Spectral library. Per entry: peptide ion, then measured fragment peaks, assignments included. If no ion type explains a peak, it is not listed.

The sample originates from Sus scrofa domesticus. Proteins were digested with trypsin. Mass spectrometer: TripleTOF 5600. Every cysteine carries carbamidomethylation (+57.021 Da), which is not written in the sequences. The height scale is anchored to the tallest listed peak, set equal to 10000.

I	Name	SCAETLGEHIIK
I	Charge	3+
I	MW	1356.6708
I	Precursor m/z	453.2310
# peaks
[130.084] 218 (y1-NH3)
[133.043] 221 (imm C(cam))
[147.112] 699 (y1)
[187.142] 482 (y3^2)
[201.086] 1173 (internal-AE)
[220.077] 996 (a2)
[248.070] 2844 (b2)
[260.196] 645 (y2)
[284.124] 729 (internal-AET-H2O)
[302.136] 801 (internal-AET)
[319.110] 652 (b3)
[373.281] 272 (y3)
[380.191] 264 (internal-EHI)
[437.213] 1161 (internal-LGEH)
[448.146] 435 (b4)
[510.343] 878 (y4)
[511.294] 1220 (y9-H2O^2)
[520.299] 1013 (y9^2)
[531.184] 490 (b5-H2O)
[546.804] 854 (y10-H2O^2)
[549.200] 564 (b5)
[627.318] 221 (y11-NH3^2)
[635.830] 539 (y11^2)
[639.391] 435 (y5)
[696.406] 6401 (y6)
[809.487] 2029 (y7)
[910.536] 2649 (y8)
[985.405] 218 (b9)
[1039.581] 438 (y9)
[1110.619] 4739 (y10)
[1270.659] 800 (y11)
[1357.684] 10000 (precursor)
Probability: 99%

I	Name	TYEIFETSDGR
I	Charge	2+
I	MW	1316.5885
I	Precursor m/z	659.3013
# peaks
[120.080] 616 (imm F)
[136.075] 487 (imm Y)
[232.139] 1667 (y2)
[237.123] 9771 (a2)
[265.118] 4426 (b2)
[293.113] 728 (internal-YE)
[347.168] 348 (y3)
[394.160] 4041 (b3)
[434.199] 1213 (y4)
[479.253] 557 (a4)
[507.243] 868 (b4)
[535.248] 2417 (y5)
[646.288] 348 (y6-H2O)
[647.263] 417 (y6-NH3)
[654.321] 352 (b5)
[664.285] 3220 (y6)
[811.354] 10000 (y7)
[924.449] 1860 (y8)
[1036.472] 1115 (y9-NH3)
[1053.487] 3579 (y9)
[1216.564] 209 (y10)
Probability: 99%

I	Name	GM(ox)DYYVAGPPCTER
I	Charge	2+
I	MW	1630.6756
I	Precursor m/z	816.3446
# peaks
[175.119] 333 (y1)
[205.061] 555 (b2)
[256.094] 333 (b3-CH4SO)
[320.092] 1312 (b3)
[455.164] 1000 (a4)
[483.163] 333 (b4)
[618.226] 500 (a5)
[646.220] 417 (b5)
[662.295] 417 (y5)
[681.288] 504 (b6-CH4SO)
[752.327] 417 (b7-CH4SO)
[759.352] 3313 (y6)
[887.404] 10000 (y8)
[986.471] 5532 (y9)
[1149.550] 3633 (y10)
[1312.619] 500 (y11)
[1328.550] 167 (b12)
[1427.601] 905 (y12)
Probability: 99%

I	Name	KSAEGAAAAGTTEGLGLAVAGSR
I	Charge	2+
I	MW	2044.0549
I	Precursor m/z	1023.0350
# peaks
[175.115] 607 (y1)
[216.133] 607 (b2)
[390.214] 1214 (y4)
[473.229] 1214 (b5)
[489.277] 1411 (y5)
[544.273] 1517 (b6)
[560.316] 1824 (y6)
[597.293] 1214 (b7-H2O)
[615.320] 3921 (b7)
[686.349] 1214 (b8)
[730.422] 1702 (y8)
[757.377] 1517 (b9)
[797.384] 607 (b10-NH3)
[900.537] 3035 (y10)
[1014.541] 2993 (precursor-NH3^2)
[1016.514] 1214 (b12)
[1029.570] 1214 (y11)
[1130.628] 1517 (y12)
[1145.555] 607 (b13)
[1231.649] 607 (y13)
[1270.650] 1214 (y14-H2O)
[1288.681] 10000 (y14)
[1342.712] 911 (y15-NH3)
[1359.730] 3027 (y15)
[1430.752] 4265 (y16)
Probability: 99%

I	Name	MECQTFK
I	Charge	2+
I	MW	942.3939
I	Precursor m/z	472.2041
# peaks
[104.053] 1516 (imm M)
[129.101] 1516 (y1-H2O)
[147.115] 700 (y1)
[233.092] 1792 (a2)
[261.093] 1866 (b2)
[294.179] 1166 (y2)
[523.291] 2333 (y4)
[683.315] 10000 (y5)
[794.345] 1050 (y6-H2O)
[812.353] 8442 (y6)
Probability: 99%